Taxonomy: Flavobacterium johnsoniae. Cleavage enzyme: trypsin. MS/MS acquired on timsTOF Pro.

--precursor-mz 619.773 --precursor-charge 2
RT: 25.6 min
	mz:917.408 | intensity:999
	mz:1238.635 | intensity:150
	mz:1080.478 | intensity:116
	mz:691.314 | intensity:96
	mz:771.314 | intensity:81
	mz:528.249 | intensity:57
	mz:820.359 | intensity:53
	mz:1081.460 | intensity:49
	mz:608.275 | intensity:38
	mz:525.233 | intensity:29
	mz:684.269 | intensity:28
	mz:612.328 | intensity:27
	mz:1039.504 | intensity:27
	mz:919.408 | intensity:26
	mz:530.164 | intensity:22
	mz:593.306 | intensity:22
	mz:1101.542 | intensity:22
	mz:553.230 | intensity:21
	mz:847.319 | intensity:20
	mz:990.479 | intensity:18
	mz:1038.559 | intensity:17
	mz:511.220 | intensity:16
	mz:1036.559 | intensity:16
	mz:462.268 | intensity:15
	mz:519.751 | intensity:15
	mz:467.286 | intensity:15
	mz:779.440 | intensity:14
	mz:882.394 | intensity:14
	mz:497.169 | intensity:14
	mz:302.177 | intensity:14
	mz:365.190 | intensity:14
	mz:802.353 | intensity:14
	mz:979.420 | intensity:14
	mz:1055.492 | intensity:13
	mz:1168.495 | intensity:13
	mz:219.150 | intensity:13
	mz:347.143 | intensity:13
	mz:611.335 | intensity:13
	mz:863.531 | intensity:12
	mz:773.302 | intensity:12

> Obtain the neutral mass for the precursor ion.
M = (m/z − 1.00728) × 2 = 1237.531 Da.

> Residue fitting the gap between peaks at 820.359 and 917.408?
A gap of 97.049 fits proline (P), residue mass 97.053.

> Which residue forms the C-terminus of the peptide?
Lysine, symbol K.

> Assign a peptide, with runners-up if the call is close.
ASYPEYYMSK, probability 0.99

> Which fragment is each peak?
917.41 y7, 1080.48 y8, 691.31 y5, 528.25 y4, 820.36 y6, 684.27 int PEYYM, 553.23 int YPEY, 511.22 y4-NH3, 365.19 y3, 802.35 y6-H2O

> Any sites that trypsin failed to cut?
It has none.